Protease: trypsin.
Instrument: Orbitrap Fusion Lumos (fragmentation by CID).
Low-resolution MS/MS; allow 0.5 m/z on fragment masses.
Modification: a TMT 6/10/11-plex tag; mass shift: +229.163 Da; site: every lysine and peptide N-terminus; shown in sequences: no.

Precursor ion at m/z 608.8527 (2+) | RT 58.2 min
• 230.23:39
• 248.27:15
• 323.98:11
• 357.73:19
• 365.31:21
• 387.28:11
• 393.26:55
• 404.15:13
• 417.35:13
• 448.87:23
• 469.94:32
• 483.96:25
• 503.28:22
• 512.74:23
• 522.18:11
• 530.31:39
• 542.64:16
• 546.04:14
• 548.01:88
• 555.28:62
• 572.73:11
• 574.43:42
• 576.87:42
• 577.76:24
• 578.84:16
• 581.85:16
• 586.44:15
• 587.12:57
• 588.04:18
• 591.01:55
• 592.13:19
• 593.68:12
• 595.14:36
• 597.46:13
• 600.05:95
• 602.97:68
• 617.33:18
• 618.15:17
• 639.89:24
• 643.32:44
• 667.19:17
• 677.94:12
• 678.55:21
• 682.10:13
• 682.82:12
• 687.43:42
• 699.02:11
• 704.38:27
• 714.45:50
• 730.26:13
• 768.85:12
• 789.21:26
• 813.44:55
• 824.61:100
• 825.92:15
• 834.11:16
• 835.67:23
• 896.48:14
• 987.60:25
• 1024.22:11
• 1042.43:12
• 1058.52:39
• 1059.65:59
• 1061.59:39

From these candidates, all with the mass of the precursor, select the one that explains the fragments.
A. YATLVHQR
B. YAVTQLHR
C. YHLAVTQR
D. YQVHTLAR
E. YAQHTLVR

C
Matched b and y ions stand at 5 for A, 4 for B, 13 for C, 6 for D and 7 for E.

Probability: 99%
Explained peaks: 365.31 a1; 393.26 b1; 404.15 y3; 503.28 y4; 530.31 b2; 574.43 y5; 600.05 precursor-H2O^2+; 643.32 b3; 687.43 y6; 714.45 b4; 813.44 b5; 824.61 y7; 896.48 b6-H2O